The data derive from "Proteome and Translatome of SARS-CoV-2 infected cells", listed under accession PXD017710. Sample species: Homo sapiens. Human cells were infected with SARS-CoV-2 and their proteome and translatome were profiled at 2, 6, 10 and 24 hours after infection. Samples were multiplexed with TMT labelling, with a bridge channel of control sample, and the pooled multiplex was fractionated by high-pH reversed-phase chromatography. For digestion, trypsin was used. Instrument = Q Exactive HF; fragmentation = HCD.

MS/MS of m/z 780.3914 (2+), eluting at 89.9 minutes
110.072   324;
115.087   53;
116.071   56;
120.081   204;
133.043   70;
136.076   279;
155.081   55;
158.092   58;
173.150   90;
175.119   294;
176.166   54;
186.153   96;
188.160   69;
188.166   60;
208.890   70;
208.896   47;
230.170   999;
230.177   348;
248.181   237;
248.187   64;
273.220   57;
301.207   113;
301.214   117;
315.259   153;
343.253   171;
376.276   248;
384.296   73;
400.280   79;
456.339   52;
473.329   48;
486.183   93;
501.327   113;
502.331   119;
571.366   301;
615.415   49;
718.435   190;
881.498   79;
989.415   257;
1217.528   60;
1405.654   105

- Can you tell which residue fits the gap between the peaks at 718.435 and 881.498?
  The interval measures 163.063 and matches tyrosine (Y), residue mass 163.063.

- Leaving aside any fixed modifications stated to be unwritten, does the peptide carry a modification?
  Yes, list a TMT 6/10/11-plex tag on the N-terminus and carbamidomethylation on C7.

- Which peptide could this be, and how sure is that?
  [TMT6plex]-LLDFYNC[Carbamidomethyl]TER (99%)

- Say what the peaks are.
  {"intact tag": 230.17, "b3": 571.37, "y1": 175.12, "imm Y": 136.08, "y7": 989.42, "imm F": 120.08, "b4": 718.44, "b1": 343.25, "a1": 315.26, "b5": 881.50, "imm C(cam)": 133.04, "y9": 1217.53, "y1-17": 158.09, "b2": 456.34}

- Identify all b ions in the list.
  b1, b2, b3, b4 and b5.